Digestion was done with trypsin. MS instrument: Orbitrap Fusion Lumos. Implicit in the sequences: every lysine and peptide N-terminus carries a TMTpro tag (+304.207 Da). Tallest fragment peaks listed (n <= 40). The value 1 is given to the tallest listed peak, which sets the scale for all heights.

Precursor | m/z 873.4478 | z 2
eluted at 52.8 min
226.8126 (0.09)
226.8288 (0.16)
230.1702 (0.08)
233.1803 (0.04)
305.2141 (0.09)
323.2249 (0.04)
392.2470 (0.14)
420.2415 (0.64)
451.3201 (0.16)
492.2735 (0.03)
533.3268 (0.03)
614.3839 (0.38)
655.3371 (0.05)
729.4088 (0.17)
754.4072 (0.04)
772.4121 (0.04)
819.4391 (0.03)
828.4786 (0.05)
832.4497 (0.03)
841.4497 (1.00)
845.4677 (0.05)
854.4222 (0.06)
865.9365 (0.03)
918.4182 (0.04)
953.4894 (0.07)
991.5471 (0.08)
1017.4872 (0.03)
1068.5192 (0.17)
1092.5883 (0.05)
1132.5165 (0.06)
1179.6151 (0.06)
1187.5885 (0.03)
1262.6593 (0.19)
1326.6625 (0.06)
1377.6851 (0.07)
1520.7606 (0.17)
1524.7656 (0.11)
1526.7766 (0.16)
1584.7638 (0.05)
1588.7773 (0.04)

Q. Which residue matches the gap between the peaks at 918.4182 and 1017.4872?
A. A difference of 99.0690 is observed; it matches valine (V), residue mass 99.0684.

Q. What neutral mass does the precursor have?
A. Applying (m/z − 1.00728) × 2 yields 1744.881 Da.

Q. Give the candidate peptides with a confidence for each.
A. N(deam)M(ox)STYVDYK [0.99]

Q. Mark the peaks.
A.
p-CH4SO²⁺	841.45
b1	420.24
y2	614.38
y8-CH4SO	1262.66
b7-CH4SO	1068.52
y3	729.41
y1	451.32
a1	392.25
whole tag	305.21
y5	991.55
b6-CH4SO	953.49
b7	1132.52
y7	1179.62
b5-CH4SO	854.42
y8	1326.66
y6	1092.59
y4	828.48
b5	918.42
b6	1017.49

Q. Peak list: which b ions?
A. b1, b5, b6 and b7.

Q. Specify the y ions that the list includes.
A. y1, y2, y3, y4, y5, y6, y7 and y8.

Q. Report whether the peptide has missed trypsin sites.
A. No, none.